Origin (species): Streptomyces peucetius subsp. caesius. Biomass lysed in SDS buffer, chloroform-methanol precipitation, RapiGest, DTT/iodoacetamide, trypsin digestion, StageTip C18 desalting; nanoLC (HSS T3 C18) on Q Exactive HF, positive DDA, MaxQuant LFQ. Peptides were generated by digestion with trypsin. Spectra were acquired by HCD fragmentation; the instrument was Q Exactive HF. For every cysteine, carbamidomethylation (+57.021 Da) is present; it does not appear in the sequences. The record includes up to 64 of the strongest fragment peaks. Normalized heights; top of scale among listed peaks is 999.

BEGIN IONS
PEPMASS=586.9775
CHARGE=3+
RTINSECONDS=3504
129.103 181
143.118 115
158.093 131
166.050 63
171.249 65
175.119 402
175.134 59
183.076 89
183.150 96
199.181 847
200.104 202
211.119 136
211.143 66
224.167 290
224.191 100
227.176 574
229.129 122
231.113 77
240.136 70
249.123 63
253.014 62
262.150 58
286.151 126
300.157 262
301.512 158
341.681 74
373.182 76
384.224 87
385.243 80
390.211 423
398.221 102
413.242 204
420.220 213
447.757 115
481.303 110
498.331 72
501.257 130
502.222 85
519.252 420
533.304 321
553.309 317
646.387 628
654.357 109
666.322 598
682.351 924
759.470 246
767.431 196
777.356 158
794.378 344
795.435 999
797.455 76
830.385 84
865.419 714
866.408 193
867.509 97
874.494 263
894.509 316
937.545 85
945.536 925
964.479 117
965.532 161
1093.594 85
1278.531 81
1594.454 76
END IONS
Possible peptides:
1. ARPIDELVAQFESGAR [secure, 99%]
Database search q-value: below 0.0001
Fragment matches: 158.093: y1-NH3+; 175.119: y1+; 183.150: internal-PI-CO; 200.104: internal-AQ; 211.119: b2-NH3+; 211.143: internal-PI; 229.129: y2-NH3+; 286.151: y3-NH3+; 341.681: b6++; 373.182: y4-NH3+; 390.211: y4+; 398.221: b7++; 447.757: b8++; 502.222: y5-NH3+; 519.252: y5+; 553.309: b5+; 654.357: a6+; 666.322: y6+; 682.351: b6+; 777.356: y7-NH3+; 794.378: y7+; 795.435: b7+; 865.419: y8+; 894.509: b8+; 937.545: a9+; 964.479: y9+; 965.532: b9+; 1093.594: b10+
Likely co-fragmented peptide: LLADILISASR, 2+, precursor 586.36. Ions: 227.176: b2+; 262.150: y2+; 413.242: b4+; 420.220: y4+; 533.304: y5+; 646.387: y6+; 759.470: y7+; 874.494: y8+; 945.536: y9+